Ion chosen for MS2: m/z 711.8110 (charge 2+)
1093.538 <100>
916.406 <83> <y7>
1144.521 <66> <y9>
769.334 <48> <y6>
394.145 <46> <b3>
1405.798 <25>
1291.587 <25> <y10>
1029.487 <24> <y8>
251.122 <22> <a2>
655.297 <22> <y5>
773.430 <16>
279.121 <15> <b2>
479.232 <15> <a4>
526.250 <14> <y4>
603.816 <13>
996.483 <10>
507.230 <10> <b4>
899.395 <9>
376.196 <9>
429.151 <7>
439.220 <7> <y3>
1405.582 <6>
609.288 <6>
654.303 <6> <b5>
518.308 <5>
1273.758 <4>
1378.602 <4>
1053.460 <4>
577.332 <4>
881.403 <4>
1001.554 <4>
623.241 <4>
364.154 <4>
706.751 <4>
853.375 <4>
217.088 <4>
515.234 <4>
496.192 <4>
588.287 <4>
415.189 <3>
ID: MFDLFNESYEK, 0.99
Chemical formula: C65H91N13O21S
Precursor error: -6.9 ppm
Intensity explained: 60%
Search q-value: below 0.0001
From protein: GTP cyclohydrolase (SAMN05444388_105167, A0A1M5NY42)
Residues: 215-225
Protein's organism: Flavobacterium johnsoniae
Measured neutral mass: 1421.607 Da

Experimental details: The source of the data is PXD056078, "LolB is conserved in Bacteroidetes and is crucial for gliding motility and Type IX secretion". The specimen is from Flavobacterium johnsoniae. Cleaved with trypsin. Note that the instrument was timsTOF Pro.